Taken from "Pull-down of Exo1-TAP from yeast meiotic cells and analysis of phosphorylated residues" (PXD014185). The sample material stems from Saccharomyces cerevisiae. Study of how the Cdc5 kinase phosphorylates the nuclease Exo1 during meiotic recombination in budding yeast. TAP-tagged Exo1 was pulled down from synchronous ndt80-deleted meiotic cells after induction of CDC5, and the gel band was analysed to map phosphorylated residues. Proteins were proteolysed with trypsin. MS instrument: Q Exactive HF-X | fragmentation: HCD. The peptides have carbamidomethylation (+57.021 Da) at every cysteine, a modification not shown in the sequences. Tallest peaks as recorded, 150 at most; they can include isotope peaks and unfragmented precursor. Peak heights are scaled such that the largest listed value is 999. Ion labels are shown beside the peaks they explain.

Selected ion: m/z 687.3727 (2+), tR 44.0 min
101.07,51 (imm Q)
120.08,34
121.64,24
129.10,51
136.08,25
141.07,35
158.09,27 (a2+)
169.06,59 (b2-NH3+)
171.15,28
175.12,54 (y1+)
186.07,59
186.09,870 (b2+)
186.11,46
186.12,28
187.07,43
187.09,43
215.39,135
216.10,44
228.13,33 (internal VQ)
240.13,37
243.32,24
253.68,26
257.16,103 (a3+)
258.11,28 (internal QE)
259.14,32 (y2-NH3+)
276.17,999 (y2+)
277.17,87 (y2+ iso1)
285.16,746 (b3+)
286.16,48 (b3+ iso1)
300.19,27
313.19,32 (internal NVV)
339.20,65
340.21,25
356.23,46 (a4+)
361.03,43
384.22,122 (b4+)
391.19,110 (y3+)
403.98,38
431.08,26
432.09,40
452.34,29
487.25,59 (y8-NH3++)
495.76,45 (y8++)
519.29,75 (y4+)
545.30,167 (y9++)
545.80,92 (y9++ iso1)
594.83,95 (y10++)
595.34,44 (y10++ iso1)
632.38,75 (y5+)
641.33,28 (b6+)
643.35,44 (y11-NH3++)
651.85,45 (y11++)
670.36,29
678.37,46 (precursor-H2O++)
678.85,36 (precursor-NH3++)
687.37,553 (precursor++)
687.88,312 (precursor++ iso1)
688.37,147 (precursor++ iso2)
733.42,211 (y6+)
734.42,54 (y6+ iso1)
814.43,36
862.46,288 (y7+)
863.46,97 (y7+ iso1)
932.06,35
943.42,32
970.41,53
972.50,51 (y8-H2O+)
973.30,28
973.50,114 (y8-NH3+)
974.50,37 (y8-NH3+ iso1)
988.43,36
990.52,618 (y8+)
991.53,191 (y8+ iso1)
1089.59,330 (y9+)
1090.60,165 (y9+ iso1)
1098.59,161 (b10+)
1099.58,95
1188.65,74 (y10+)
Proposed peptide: ANVVQETLKDTR - 99%
Molecular formula: C57H100N18O21 | Error: -0.1 ppm | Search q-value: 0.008 | Peptide ends: one end was not made by the enzyme | Order taken from the database: none